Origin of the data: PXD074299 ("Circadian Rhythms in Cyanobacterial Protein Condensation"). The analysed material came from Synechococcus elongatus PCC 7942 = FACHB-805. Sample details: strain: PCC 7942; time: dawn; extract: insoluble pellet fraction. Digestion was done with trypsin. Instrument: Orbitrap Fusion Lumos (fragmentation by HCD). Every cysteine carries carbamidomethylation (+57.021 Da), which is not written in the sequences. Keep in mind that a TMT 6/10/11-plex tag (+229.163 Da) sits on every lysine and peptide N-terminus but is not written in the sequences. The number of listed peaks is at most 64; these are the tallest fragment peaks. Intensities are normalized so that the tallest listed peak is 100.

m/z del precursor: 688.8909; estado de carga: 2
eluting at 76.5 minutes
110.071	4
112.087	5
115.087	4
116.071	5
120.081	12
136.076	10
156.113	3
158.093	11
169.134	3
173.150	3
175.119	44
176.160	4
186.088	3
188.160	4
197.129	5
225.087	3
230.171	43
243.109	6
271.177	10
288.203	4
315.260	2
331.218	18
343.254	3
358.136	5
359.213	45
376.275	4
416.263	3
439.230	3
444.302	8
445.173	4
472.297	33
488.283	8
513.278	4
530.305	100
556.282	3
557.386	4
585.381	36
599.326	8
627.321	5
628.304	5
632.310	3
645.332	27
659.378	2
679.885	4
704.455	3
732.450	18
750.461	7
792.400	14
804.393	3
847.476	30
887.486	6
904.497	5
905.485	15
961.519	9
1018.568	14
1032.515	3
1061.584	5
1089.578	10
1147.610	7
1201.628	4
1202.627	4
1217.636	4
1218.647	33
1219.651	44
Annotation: 175.119 [y1], 288.203 [y2], 416.263 [y3], 530.305 [y5], 645.332 [y6], 792.400 [y7], 905.485 [y8], 1018.568 [y9], 359.213 [b1], 472.297 [b2], 585.381 [b3], 732.450 [b4], 847.476 [b5], 904.497 [b6], 961.519 [b7], 1089.578 [b8], 158.093 [y1-NH3], 271.177 [y2-NH3], 513.278 [y5-NH3], 628.304 [y6-NH3], 331.218 [a1], 444.302 [a2], 557.386 [a3], 704.455 [a4], 1061.584 [a8], 679.885 [p-H2O++], 186.088 [internal GQ], 243.109 [internal GGQ], 358.136 [internal N[+0.9840]GGQ], 112.087 [R-NH3 immonium], 120.081 [F immonium], 230.171 [intact tag]
Peptide: ELLFN[+0.9840]GGQLR
Confidence in the match: near certain, 99%
Elemental formula: C59[13C]4H102N15[15N]O18
Calculated monoisotopic mass: 1375.7663 Da
Intensity explained: 73%
Neutral mass: 1375.767 Da
Order taken from the database: none